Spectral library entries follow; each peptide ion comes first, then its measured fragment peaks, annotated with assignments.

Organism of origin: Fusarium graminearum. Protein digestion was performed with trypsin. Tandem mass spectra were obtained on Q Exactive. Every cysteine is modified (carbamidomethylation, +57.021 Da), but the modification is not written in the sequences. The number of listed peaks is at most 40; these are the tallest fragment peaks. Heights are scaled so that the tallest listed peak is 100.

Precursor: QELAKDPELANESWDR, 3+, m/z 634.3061
806.34;100 y6
877.38;94 y7
563.26;83 y4
175.12;56 y1
894.42;51 b8-NH3
692.30;49 y5
668.33;45 b6-NH3
588.80;36
990.47;35 y8
1216.56;31 y10
227.10;28 internal-PE
588.30;28
1175.59;27
476.23;26 y3
789.32;21 y6-NH3
860.36;20 y7-NH3
354.17;19 b3-NH3
157.13;19 internal-LA-CO
587.80;19
424.22;17 b4-H2O
230.11;16 a2
240.10;16 b2-H2O
212.10;16
447.23;16 b8-H2O++
258.11;16 b2
199.11;15 internal-PE-CO
136.08;15
428.25;15 internal-LAKD
649.33;15
353.18;15 b3-H2O
1078.54;15 b10-NH3
650.32;15
667.34;14 b6-H2O
674.29;14 y5-H2O
159.09;14 immonium W
213.09;13 internal-DP
290.15;13 y2
1007.52;13 b9-NH3
470.23;12 internal-KDPE
185.13;12 internal-LA
Est. probability: 99%